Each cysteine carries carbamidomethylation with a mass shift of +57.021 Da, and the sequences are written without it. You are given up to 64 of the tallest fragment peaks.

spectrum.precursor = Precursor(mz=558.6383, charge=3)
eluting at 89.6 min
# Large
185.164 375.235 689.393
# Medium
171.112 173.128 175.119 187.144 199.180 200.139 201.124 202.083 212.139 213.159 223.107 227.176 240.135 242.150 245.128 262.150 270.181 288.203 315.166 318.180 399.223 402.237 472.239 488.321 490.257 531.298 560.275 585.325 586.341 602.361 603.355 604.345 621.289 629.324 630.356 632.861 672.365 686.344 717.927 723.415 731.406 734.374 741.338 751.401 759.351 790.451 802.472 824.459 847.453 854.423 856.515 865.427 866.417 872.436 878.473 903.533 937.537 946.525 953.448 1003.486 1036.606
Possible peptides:
1. ESAIKDDLISNIISR [very high]
PTMs: none; Chemical formula: C71H124N20O26; Theoretical neutral mass: 1672.8996 Da; Backbone bonds with an ion: 8 of 14; Residues the ladder does not order: E1-D7
Assignments: 175.12 (y(1)) | 262.15 (y(2)) | 315.17 (internal-ISN) | 375.24 (y(3)) | 472.24 (internal-IKDD) | 488.32 (y(4)) | 602.36 (y(5)) | 672.37 (y(6)-NH3) | 689.39 (y(6)) | 741.34 (b(7)-H2O) | 759.35 (b(7)) | 802.47 (y(7)) | 854.42 (b(8)-H2O) | 872.44 (b(8))

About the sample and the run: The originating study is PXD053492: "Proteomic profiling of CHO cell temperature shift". Biological source: Cricetulus griseus. The sample: strain: CHO-K1 (monoclonal antibody producing); material: cells; medium: SFM-II; treatment: 37 °C (no shift). Proteins were subjected to digestion with trypsin. Peptides were fragmented with HCD and the spectra were recorded on Orbitrap Eclipse.